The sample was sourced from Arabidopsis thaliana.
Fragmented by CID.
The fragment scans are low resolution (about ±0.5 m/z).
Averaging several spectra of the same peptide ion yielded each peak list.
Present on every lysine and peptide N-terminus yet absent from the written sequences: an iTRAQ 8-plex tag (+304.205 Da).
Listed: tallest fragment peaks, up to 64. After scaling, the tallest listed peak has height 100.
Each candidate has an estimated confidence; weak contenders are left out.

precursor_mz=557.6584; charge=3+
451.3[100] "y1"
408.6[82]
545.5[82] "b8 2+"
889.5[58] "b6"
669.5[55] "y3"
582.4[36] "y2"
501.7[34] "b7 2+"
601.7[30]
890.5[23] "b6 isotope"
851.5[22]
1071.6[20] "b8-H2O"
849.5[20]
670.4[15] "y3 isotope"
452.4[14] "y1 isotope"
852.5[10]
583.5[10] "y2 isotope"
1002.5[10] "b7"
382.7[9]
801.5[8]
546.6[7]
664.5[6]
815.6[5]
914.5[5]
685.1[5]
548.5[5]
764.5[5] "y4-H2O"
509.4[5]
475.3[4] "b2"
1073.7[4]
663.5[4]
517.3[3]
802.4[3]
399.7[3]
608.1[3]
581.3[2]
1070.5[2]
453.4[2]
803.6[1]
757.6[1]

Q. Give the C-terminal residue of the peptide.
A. K, lysine.

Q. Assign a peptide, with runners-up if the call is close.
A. GLDEGILSMK, probability 99%

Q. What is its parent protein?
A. Peptidyl-prolyl cis-trans isomerase FKBP16-3, chloroplastic (FKBP16-3, O22870), residues 163 to 172.

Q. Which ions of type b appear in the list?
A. b2, b6, b7 and b8.